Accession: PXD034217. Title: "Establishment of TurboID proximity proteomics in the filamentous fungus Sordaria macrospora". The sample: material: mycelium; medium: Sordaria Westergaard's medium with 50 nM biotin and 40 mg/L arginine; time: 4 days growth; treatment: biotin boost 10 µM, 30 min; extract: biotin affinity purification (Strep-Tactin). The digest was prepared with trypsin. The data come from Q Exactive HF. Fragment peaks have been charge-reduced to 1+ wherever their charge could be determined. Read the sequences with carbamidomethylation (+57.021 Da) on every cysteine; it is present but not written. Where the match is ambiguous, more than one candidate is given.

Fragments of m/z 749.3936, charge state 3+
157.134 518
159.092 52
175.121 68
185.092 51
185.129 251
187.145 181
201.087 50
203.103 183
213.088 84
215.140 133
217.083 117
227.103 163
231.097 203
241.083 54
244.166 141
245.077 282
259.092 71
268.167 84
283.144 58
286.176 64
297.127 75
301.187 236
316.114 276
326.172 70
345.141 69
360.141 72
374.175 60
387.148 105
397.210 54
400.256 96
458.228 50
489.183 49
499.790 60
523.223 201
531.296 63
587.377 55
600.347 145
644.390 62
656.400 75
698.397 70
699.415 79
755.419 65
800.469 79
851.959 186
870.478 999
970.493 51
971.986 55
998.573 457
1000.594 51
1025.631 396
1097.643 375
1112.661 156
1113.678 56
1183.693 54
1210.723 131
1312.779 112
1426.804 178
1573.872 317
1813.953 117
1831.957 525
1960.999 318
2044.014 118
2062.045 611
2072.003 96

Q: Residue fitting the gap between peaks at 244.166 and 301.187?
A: Here the gap is 57.021, a match for glycine (G) with its residue mass of 57.021.

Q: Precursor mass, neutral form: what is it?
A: With 1.00728 as the proton mass, (m/z − 1.00728) × 3 = 2245.159 Da.

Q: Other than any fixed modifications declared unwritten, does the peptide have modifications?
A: None to report.

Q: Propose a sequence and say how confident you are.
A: ALTEEEFDTLVKPELMVGPK
Confidence in the match: 0.99

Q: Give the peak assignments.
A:
- 244.17: y2
- 301.19: y3
- 400.26: y4
- 531.30: y5
- 870.48: y8
- 998.57: y9
- 499.79: y9++
- 1097.64: y10
- 1210.72: y11
- 1426.80: y13
- 1573.87: y14
- 851.96: y15++
- 1831.96: y16
- 1961.00: y17
- 2062.05: y18
- 185.13: b2
- 286.18: b3
- 755.42: y7-H2O
- 1813.95: y16-H2O
- 268.17: b3-H2O
- 397.21: b4-H2O
- 157.13: a2
- 187.15: internal LT-CO
- 203.10: internal TE-CO
- 213.09: internal TE-H2O
- 215.14: internal LT
- 217.08: internal DT
- 227.10: internal PE
- 231.10: internal TE
- 241.08: internal EE-H2O
- 259.09: internal EE
- 360.14: internal TEE
- 374.18: internal ELM
- 489.18: internal TEEE

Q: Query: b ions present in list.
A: b2 and b3.

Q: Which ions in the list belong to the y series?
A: y2, y3, y4, y5, y8, y9, y10, y11, y13, y14, y15, y16, y17 and y18.

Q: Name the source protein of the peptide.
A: fumarate hydratase (SMACR_05224, A0A8S8ZTA8), residues 510 to 529.

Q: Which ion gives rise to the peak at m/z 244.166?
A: At m/z 244.166: y2, corresponding to the last 2 residues (PK), charge 1+.